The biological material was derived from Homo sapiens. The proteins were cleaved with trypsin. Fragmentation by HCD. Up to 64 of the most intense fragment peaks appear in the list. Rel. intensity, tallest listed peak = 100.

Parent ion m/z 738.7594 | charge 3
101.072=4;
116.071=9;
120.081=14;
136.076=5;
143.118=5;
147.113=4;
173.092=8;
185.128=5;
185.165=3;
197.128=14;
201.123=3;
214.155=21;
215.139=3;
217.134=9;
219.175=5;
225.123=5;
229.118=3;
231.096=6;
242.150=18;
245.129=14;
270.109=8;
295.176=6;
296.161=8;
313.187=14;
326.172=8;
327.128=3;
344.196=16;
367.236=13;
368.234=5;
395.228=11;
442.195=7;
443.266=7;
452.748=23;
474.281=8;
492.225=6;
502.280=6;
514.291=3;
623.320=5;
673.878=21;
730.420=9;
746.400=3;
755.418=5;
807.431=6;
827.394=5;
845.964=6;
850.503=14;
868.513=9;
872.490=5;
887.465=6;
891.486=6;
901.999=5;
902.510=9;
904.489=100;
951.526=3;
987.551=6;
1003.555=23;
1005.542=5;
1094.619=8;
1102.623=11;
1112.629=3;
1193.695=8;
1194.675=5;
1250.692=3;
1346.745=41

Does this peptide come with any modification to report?
No.

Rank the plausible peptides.
1) QLAVLTELPFVVPFEERVK 0.99

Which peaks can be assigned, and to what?
101.07 [a1] | 120.08 [imm(F)] | 147.11 [y1] | 185.13 [int(LA)] | 197.13 [int(VP)] | 214.16 [a2] | 215.14 [int(LT)] | 217.13 [int(PF-28)] | 225.12 [b2-17] | 231.10 [int(TE)] | 242.15 [b2] | 245.13 [int(PF)] | 295.18 [b3-18] | 296.16 [b3-17] | 313.19 [b3] | 344.20 [int(PFV)] | 395.23 [b4-17] | 443.27 [int(PFVV)] | 452.75 [y7^2] | 502.28 [y8^2] | 514.29 [y4-17] | 673.88 [y11^2] | 730.42 [y12^2] | 755.42 [b7] | 807.43 [y6] | 850.50 [b8-18] | 868.51 [b8] | 887.47 [y7-17] | 902.00 [y15^2] | 904.49 [y7] | 951.53 [y16^2] | 1003.56 [y8] | 1094.62 [b10-18] | 1102.62 [y9] | 1112.63 [b10] | 1193.70 [b11-18] | 1194.68 [b11-17] | 1346.75 [y11]

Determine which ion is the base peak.
The peak at m/z 904.489 is y7: the last 7 residues (PFEERVK), charge 1+.

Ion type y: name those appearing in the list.
y1, y6, y7, y8, y9, y11, y12, y15 and y16.

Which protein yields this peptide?
Ubiquitin-protein ligase E3C (UBE3C, Q15386), residues 682 to 700.